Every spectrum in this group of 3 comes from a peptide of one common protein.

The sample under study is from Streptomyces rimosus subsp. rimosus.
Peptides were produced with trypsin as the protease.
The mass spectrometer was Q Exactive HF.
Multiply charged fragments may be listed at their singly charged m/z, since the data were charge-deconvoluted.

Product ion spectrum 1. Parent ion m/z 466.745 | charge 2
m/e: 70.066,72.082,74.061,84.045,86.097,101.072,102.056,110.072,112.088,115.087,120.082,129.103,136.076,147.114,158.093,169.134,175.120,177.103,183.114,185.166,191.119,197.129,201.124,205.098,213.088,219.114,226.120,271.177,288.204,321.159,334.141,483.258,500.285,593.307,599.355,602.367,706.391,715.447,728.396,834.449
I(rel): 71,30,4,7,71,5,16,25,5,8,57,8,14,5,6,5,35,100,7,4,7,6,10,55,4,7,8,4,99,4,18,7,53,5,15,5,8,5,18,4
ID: GFEVPDLR
Reliability: near certain
Peaks accounted for:
mz,ion
177.103,a2
288.204,y2
86.097,imm. L/I
70.066,imm. P
120.082,imm. F
205.098,b2
500.285,y4
175.120,y1
72.082,imm. V
728.396,y6
334.141,b3
102.056,imm. E
599.355,y5
84.045,imm. E-H2O
483.258,y4-NH3
158.093,y1-NH3
197.129,internal VP
169.134,internal VP-CO
112.088,imm. R-NH3
271.177,y2-NH3
213.088,internal PD

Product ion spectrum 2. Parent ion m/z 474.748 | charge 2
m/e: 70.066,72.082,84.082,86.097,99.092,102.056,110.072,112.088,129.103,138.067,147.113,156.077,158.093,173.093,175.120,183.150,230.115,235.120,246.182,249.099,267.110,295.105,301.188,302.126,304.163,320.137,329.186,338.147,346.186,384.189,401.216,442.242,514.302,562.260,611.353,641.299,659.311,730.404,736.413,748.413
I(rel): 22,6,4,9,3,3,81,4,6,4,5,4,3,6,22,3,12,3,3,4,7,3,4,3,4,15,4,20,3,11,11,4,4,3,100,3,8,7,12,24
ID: AEHPLPER
Reliability: near certain
Peaks accounted for:
mz,ion
611.353,y5
110.072,imm. H
748.413,y6
175.120,y1
70.066,imm. P
338.147,b3
320.137,b3-H2O
401.216,y3
384.189,y3-NH3
86.097,imm. L/I
730.404,y6-H2O
267.110,internal EH
173.093,a2
304.163,y2
514.302,y4
112.088,imm. R-NH3
249.099,internal EH-H2O
235.120,internal HP
102.056,imm. E
158.093,y1-NH3

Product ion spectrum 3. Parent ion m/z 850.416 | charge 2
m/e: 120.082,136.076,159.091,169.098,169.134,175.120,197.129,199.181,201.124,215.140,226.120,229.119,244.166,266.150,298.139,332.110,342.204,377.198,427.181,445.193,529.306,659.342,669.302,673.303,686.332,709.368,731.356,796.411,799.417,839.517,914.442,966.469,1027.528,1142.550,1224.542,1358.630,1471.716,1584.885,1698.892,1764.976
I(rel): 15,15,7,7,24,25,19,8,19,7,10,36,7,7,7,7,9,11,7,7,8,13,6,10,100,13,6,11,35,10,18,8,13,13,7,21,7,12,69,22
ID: VELSEDLDLPPDMAR
Reliability: near certain
Peaks accounted for:
mz,ion
686.332,y6
229.119,b2
799.417,y7
175.120,y1
1358.630,y12
201.124,a2
914.442,y8
1142.550,y10
1027.528,y9
377.198,y3
673.303,b6
342.204,b3
332.110,internal SED
445.193,internal LSED
1471.716,y13
669.302,y6-NH3

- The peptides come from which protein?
  DUF5107 domain-containing protein (SRIMR7_07075, A0ABY3YV89).

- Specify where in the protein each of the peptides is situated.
  VELSEDLDLPPDMAR (35-49), GFEVPDLR (615-622), AEHPLPER (656-663).

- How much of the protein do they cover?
  They cover 31 of 671 residues (5%).